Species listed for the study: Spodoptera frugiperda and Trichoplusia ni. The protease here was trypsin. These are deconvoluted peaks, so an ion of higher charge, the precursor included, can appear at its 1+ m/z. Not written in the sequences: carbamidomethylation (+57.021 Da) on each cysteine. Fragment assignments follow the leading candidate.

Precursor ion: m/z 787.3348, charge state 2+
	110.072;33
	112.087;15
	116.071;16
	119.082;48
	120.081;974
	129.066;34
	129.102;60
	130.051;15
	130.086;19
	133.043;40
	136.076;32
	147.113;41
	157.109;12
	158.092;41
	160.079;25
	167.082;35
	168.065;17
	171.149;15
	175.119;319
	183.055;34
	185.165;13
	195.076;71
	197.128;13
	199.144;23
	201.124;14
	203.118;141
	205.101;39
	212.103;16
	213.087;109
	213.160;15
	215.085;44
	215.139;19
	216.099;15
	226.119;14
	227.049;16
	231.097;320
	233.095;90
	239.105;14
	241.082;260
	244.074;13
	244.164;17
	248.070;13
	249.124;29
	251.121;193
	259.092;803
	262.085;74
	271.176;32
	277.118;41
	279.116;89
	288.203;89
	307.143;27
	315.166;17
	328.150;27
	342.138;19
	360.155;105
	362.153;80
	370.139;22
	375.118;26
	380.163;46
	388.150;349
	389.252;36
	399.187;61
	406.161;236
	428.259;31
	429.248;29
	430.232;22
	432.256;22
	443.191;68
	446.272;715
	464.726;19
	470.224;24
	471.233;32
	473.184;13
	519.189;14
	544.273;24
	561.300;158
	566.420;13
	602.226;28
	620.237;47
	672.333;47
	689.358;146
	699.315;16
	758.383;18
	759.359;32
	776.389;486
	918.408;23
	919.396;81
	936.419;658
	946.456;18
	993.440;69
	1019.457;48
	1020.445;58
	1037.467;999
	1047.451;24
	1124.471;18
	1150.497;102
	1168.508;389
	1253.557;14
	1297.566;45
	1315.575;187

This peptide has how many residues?
Residue count: 13.

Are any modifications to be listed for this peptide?
No modifications to list.

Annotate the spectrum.
112.09: imm(R-NH3)
120.08: imm(F)
133.04: imm(C(cam))
157.11: y1-H2O
158.09: y1-NH3
175.12: y1
197.13: int TL-H2O
205.10: int MT-CO
215.09: int MT-H2O
215.14: int TL
216.10: int SQ
231.10: a2
233.10: int MT
241.08: b2-H2O
244.07: int TC-H2O
248.07: int CS
249.12: int EF-CO
251.12: int FM-CO
259.09: b2
262.09: int TC
271.18: y2-NH3
277.12: int EF
279.12: int FM
288.20: y2
362.15: int FMT-H2O
380.16: int FMT
388.15: b3-H2O
389.25: y3
406.16: b3
428.26: y4-H2O
429.25: y4-NH3
446.27: y4
519.19: b4-H2O
544.27: y5-NH3
561.30: y5
620.24: b5-H2O
672.33: y6-NH3
689.36: y6
758.38: y7-H2O
759.36: y7-NH3
776.39: y7
918.41: y8-H2O
919.40: y8-NH3
936.42: y8
1019.46: y9-H2O
1020.45: y9-NH3
1037.47: y9
1150.50: y10-H2O
1168.51: y10
1297.57: y11-H2O
1315.58: y11

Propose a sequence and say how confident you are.
EEFMTCSQDGTLR, high

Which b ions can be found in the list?
b2 and b3.

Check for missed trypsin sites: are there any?
None present.

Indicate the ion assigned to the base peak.
That peak, m/z 1037.467, is y9: the last 9 residues (TCSQDGTLR), charge 1+.

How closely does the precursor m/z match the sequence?
Calculation gives m/z 787.3347, hence an error of +0.1 ppm.